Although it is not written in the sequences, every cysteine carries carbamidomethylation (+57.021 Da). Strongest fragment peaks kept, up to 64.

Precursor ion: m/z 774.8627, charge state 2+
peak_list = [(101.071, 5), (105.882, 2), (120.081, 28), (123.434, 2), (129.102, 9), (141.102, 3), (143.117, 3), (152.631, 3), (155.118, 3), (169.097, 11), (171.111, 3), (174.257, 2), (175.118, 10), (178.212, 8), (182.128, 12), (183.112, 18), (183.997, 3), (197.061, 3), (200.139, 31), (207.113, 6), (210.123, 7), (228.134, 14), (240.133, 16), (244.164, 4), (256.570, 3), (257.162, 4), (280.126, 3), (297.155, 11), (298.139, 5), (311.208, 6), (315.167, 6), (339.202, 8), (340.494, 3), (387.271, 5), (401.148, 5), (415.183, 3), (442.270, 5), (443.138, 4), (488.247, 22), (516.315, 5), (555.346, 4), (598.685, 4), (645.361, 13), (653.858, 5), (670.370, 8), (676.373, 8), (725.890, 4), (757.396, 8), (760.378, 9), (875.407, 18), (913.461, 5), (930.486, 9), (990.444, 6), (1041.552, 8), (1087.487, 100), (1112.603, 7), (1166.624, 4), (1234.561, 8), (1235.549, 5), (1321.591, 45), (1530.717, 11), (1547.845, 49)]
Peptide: QVSFPDDDEEIVR
Reliability: near certain, 99%
Other candidates: -
Modified residues: none
Elemental formula: C66H101N17O26
Theoretical neutral mass: 1547.7104 Da
Error: +0.3 ppm
Matched intensity: 52%
Identified fragments:
y1	175.118
y3	387.271
y4	516.315
y5	645.361
y6	760.378
y7	875.407
y8	990.444
y9	1087.487
y10	1234.561
y11	1321.591
b2	228.134
b3	315.167
y2-NH3	257.162
b2-H2O	210.123
b3-H2O	297.155
b3-NH3	298.139
a1	101.071
a2	200.139
internal PDDD	443.138
immonium F	120.081

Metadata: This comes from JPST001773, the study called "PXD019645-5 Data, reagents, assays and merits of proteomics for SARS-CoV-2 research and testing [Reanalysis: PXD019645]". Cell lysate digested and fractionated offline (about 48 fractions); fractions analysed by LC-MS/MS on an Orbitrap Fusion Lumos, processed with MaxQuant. Peptides were produced with trypsin as the protease. MS used: Orbitrap Fusion Lumos.